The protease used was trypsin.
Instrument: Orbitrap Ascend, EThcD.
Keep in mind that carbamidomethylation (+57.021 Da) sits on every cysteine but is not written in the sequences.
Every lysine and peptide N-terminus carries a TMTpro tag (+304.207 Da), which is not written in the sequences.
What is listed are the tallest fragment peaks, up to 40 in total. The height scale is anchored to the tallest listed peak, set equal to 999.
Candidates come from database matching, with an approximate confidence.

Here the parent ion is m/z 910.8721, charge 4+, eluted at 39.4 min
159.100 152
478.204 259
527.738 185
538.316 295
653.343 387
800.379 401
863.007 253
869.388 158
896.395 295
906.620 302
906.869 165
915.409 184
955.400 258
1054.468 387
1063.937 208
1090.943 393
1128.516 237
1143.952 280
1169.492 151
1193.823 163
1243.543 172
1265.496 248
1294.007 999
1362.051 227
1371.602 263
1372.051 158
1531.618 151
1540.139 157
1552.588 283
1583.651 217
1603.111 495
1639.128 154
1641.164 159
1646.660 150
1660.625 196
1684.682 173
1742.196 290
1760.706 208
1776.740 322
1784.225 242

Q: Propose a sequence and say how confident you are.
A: DTDM[Oxidation]DGVGDQCDNCPLEHNPDQLDSDSDR, firm

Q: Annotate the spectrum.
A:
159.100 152 z1
478.204 259 internal-EHNP
527.738 185 unknown
538.316 295 c2
653.343 387 c3
800.379 401 c4
863.007 253 y22 3+
869.388 158 y15 2+
896.395 295 unknown
906.620 302 prec-NH3 4+
906.869 165 prec-NH3 4+ M+1
915.409 184 c5
955.400 258 b6
1054.468 387 b7
1063.937 208 y18 2+
1090.943 393 unknown
1128.516 237 c8
1143.952 280 y19 2+
1169.492 151 unknown
1193.823 163 unknown
1243.543 172 c9
1265.496 248 y21 2+
1294.007 999 y22 2+
1362.051 227 c21 2+
1371.602 263 c10
1372.051 158 y24 2+
1531.618 151 unknown
1540.139 157 c24 2+
1552.588 283 z27 2+
1583.651 217 c25 2+
1603.111 495 z28 2+
1639.128 154 unknown
1641.164 159 c26 2+
1646.660 150 c12
1660.625 196 unknown
1684.682 173 c27 2+
1742.196 290 c28 2+
1760.706 208 c13
1776.740 322 unknown
1784.225 242 unknown

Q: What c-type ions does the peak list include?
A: c2, c3, c4, c5, c8, c9, c10, c12, c13, c21, c24, c25, c26, c27 and c28.

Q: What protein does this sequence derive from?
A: Thrombospondin-1 (THBS1, P07996), residues 823 to 851.

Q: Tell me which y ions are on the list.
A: y15, y18, y19, y21, y22 and y24.